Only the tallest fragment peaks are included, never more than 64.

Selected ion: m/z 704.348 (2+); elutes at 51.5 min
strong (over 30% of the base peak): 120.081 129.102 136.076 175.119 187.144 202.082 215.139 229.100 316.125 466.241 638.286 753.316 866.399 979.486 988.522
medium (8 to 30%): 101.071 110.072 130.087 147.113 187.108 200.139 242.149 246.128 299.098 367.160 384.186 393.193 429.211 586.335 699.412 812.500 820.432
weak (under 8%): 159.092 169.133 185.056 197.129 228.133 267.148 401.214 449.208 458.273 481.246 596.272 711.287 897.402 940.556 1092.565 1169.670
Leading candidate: SNNILIDGDYGAR (secure, 99%)
Modifications: none
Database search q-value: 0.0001
Observed mass: 1406.681 Da
Order taken from the database: S1-N2, G8-D9, Y10-A12
Ions assigned:
202.082 b2+
979.486 y9+
466.241 y4+
638.286 y6+
136.076 imm Y
316.125 b3+
866.399 y8+
175.119 y1+
753.316 y7+
200.139 int. NI-CO
299.098 b3-NH3+
429.211 b4+
185.056 b2-NH3+
401.214 a4+
1092.565 y10+
228.133 int. NI

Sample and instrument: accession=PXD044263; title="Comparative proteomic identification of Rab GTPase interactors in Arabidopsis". Source species: Arabidopsis thaliana. Sample details: strain: Col-0; material: roots; treatment: naphthyl acetic acid; dose: 5 µM; time: 3 days after treatment (17 days growth); medium: 0.3x Murashige and Skoog, 1% sucrose, liquid; extract: anti-GFP co-immunoprecipitation of crosslinked microsomes. Proteolysis was carried out with trypsin. The instrument was Q Exactive.